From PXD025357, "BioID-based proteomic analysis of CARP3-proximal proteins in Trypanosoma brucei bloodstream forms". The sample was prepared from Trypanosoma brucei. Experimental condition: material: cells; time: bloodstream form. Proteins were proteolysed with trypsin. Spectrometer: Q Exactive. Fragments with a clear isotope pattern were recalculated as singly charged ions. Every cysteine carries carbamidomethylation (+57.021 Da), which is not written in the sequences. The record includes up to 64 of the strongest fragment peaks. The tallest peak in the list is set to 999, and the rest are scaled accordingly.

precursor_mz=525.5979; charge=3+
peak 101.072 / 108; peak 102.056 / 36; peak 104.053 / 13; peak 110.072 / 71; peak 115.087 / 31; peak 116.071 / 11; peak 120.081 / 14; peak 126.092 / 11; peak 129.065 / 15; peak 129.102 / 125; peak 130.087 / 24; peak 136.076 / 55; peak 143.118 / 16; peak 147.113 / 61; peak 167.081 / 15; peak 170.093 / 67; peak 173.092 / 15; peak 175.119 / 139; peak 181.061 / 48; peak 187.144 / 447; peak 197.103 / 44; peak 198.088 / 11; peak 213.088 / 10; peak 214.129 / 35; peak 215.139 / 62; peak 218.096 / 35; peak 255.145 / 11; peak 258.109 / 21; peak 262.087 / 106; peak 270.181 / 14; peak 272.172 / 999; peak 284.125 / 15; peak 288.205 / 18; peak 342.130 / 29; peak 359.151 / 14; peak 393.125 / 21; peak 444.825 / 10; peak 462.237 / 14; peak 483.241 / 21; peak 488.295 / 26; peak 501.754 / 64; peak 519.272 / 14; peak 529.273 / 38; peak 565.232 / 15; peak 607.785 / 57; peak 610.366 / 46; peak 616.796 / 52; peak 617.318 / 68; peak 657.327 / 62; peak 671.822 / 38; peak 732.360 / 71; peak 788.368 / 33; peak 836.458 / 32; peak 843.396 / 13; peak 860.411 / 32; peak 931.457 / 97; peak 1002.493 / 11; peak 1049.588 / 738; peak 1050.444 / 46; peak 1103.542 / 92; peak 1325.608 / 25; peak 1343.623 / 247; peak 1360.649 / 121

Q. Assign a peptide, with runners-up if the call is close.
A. TLQETAAQDEGQRK
Estimated probability: 99%
Runners-up: -

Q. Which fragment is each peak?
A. 101.072: immonium Q; 102.056: immonium E; 129.102: y1-H2O; 130.087: y1-NH3; 147.113: y1; 187.144: a2; 215.139: b2; 488.295: y4; 501.754: y9++; 607.785: y11-H2O++; 616.796: y11++; 671.822: y12-H2O++; 732.360: y6; 843.396: y7-NH3; 860.411: y7; 931.457: y8; 1002.493: y9; 1103.542: y10; 1343.623: y12-NH3; 1360.649: y12

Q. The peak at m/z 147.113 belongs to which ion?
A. The signal at m/z 147.113 corresponds to y1, namely the last residue (K), charge 1+.

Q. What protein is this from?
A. RNA-binding protein RBP14, putative (Tb06.4F7.570, Q585Y5), residues 41 to 54.

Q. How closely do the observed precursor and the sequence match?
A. The computed m/z is 525.5971; the error is therefore +1.4 ppm.

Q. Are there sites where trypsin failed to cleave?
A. 1 in total, after R13.